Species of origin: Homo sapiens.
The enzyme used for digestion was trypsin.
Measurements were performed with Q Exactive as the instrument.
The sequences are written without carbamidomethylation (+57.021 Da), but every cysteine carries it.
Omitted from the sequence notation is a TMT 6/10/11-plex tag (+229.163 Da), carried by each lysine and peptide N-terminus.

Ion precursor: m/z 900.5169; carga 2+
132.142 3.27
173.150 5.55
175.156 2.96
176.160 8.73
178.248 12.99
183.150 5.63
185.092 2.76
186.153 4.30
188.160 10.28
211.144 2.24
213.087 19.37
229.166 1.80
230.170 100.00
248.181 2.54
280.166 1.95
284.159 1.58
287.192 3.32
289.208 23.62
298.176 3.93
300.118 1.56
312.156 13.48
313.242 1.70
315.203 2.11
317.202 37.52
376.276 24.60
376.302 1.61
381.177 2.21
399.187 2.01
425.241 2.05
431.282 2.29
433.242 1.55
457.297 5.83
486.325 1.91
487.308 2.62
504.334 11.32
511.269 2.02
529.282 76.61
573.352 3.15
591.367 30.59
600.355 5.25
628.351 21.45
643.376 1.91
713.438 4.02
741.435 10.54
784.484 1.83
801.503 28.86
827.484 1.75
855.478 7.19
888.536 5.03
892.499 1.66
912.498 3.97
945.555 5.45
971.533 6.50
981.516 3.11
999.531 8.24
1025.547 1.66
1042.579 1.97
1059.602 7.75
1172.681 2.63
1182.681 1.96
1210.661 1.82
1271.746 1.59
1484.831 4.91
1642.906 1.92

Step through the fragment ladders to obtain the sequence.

Precursor neutral mass is 1799.019 Da (m/z 900.5169, charge state 2+).

Beginning at water plus a proton (19.018), read the y ions from the C-terminus:
y1 376.276: +357.258 = K(+229.16)
y2 504.334: +128.058 = Q
y3 591.367: +87.033 = S
y5 801.503: +210.136 = a gap, perhaps L/I + P
y6 888.536: +87.033 = S
y7 945.555: +57.019 = G
y8 1059.602: +114.047 = N
y9 1172.681: +113.079 = L/I
y10 1271.746: +99.065 = V
From the last y ion to the whole peptide (MH+): 528.28 = residues left unassigned

b ions read from the N-terminal end; the starting point is a proton (1.007):
b1 317.202: +316.195 = S with the terminal +229.16
b3 529.282: +212.080 = a gap, perhaps D + P
b4 628.351: +99.069 = V
b5 741.435: +113.084 = L/I
b6 855.478: +114.043 = N
b7 912.498: +57.020 = G
b8 999.531: +87.033 = S

From these steps alone: S<212.080>VLNGS<210.136>SQK. Read L as L or I.

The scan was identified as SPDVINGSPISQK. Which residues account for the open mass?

The gap of 212.080 is PD, calculated 212.080.
The gap of 210.136 is PI, calculated 210.137.
Calculated mass 1799.019 Da; observed 1799.019 Da.

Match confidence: 99%
Ion assignments:
| m/z | ion |
|---|---|
| 183.150 | internal-PI-CO |
| 185.092 | internal-SP |
| 211.144 | internal-PI |
| 213.087 | internal-PD |
| 230.170 | tag ion |
| 280.166 | internal-SPI-H2O |
| 289.208 | a1 |
| 298.176 | internal-SPI |
| 312.156 | internal-PDV |
| 317.202 | b1 |
| 376.276 | y1 |
| 425.241 | internal-PDVI |
| 486.325 | y2-H2O |
| 487.308 | y2-NH3 |
| 504.334 | y2 |
| 511.269 | b3-H2O |
| 529.282 | b3 |
| 573.352 | y3-H2O |
| 591.367 | y3 |
| 600.355 | a4 |
| 628.351 | b4 |
| 713.438 | a5 |
| 741.435 | b5 |
| 784.484 | y5-NH3 |
| 801.503 | y5 |
| 827.484 | a6 |
| 855.478 | b6 |
| 888.536 | y6 |
| 912.498 | b7 |
| 945.555 | y7 |
| 971.533 | a8 |
| 981.516 | b8-H2O |
| 999.531 | b8 |
| 1042.579 | y8-NH3 |
| 1059.602 | y8 |
| 1172.681 | y9 |
| 1271.746 | y10 |